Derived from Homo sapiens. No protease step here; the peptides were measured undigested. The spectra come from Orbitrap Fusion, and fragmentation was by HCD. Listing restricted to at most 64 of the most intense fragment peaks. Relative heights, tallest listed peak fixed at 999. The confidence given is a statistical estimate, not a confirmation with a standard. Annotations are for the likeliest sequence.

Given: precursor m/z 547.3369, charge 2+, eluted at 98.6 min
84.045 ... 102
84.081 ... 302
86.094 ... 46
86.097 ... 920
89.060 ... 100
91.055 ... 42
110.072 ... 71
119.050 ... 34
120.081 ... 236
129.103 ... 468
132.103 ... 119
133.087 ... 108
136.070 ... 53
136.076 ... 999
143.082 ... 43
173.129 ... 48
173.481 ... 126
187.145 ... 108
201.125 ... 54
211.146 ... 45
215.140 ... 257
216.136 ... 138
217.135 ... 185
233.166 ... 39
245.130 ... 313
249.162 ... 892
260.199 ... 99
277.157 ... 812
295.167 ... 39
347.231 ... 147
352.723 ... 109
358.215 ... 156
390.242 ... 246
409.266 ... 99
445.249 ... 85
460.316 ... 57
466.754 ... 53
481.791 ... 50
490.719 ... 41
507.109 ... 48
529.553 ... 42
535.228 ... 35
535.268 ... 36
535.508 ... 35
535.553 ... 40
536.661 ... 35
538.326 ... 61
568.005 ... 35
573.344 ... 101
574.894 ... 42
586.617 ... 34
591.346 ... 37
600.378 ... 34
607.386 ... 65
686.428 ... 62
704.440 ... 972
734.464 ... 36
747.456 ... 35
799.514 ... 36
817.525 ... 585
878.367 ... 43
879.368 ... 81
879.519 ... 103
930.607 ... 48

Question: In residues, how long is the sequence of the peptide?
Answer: The peptide is 9 residues long.

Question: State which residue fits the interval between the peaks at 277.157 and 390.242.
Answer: The gap amounts to 113.085; the matching residue is leucine or isoleucine (L/I) at residue mass 113.084.

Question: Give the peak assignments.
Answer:
132.103	y1 +L
260.199	y2 +K
347.231	y3 +S
460.316	y4 +I
607.386	y5 +F
704.440	y6 +P
352.723	y6++
817.525	y7 +L
409.266	y7++
930.607	y8 +L
277.157	b2 +YL
390.242	b3 +L
747.456	b6 +PFI
481.791	b8++ +SK
686.428	y6-H2O
799.514	y7-H2O
249.162	a2
173.129	int IS-CO
201.125	int IS
211.146	int LP
216.136	int SK
217.135	int PF-CO
245.130	int PF
358.215	int LPF
445.249	int PFIS
573.344	int PFISK
84.081	imm K-NH3
86.097	imm L/I
120.081	imm F
136.076	imm Y

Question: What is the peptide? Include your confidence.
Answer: YLLPFISKL (high, 99%)